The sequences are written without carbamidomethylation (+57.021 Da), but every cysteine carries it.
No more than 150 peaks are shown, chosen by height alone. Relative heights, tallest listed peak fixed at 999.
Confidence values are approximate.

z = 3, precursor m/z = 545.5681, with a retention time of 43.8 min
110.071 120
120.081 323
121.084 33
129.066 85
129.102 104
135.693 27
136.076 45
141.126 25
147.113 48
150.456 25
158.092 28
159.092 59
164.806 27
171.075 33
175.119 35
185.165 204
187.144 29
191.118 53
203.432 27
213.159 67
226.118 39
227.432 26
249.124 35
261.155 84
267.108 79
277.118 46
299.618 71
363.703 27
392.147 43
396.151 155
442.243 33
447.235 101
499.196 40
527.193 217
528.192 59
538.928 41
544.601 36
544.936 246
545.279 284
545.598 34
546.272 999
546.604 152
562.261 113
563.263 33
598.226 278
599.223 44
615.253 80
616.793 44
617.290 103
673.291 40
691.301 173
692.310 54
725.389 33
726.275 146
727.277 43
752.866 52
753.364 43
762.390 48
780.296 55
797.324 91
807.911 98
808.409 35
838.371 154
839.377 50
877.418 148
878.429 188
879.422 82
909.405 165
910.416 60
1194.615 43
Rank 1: HEEMAQAFEDWNK, 0.99
Elemental formula: C71H99N19O24S
Mass error: -0.4 ppm
Explained intensity: 43%
Backbone bonds with an ion: 11 of 12
Ions assigned: [(147.113, "y1"), (261.155, "y2"), (447.235, "y3"), (562.261, "y4"), (691.301, "y5"), (838.371, "y6"), (909.405, "y7"), (267.108, "b2"), (396.151, "b3"), (527.193, "b4"), (598.226, "b5"), (299.618, "b5 2+"), (797.324, "b7"), (129.102, "y1-H2O"), (673.291, "y5-H2O"), (780.296, "b7-NH3"), (499.196, "a4"), (249.124, "internal-FE-CO"), (277.118, "internal-FE"), (392.147, "internal-FED"), (110.071, "imm H"), (120.081, "imm F"), (159.092, "imm W"), (121.084, "imm F isotope"), (528.192, "b4 isotope"), (563.263, "y4 isotope"), (692.310, "y5 isotope"), (839.377, "y6 isotope"), (910.416, "y7 isotope")]

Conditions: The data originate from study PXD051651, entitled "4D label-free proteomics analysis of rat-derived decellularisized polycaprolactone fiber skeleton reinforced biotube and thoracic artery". Source species: Rattus norvegicus. Conditions of this sample: material: decellularized polycaprolactone fiber reinforced biotube. Protease used: trypsin. For these measurements the instrument was Orbitrap Fusion and fragmentation was done by HCD.